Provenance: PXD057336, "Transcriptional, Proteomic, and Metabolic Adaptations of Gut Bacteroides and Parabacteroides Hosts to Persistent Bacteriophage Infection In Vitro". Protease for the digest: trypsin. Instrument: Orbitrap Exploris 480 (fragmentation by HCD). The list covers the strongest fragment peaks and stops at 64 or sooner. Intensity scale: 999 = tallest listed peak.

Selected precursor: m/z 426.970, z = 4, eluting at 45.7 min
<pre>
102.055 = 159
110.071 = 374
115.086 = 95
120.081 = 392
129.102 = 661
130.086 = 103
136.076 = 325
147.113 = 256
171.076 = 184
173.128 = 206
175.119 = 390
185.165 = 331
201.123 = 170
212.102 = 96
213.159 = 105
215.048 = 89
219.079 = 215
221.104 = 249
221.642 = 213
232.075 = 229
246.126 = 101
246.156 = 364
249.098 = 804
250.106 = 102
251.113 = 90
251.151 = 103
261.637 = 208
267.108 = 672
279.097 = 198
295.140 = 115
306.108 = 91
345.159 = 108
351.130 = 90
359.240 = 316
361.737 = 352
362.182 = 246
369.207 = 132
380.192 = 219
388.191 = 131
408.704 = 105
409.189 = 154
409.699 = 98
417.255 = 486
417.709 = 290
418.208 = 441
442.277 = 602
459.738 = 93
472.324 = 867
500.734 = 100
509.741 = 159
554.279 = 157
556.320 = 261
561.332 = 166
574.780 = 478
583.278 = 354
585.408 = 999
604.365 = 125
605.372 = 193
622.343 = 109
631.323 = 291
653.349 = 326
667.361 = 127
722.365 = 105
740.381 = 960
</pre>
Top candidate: AC(+57.02)LVITENHLNAGHR, probability 0.90
PTMs: carbamidomethylation on C2 | Elemental formula: C71H117N25O22S | Theoretical neutral mass: 1703.8526 Da | Share of listed intensity explained: 14% | Bond coverage: 8 of 14 | Measured neutral mass: 1703.851 Da
Ions assigned: 175.119 [y_1], 554.279 [y_5], 667.361 [y_6], 459.738 [y_8²⁺], 574.780 [y_10²⁺], 631.323 [y_11²⁺], 232.075 [b_2], 345.159 [b_3], 102.055 [immonium E], 110.071 [immonium H]
Another precursor seems to contribute: EHILLAR (2+, m/z 426.26): 246.156 [y_2], 267.108 [b_2], 359.240 [y_3], 380.192 [b_3], 472.324 [y_4], 585.408 [y_5]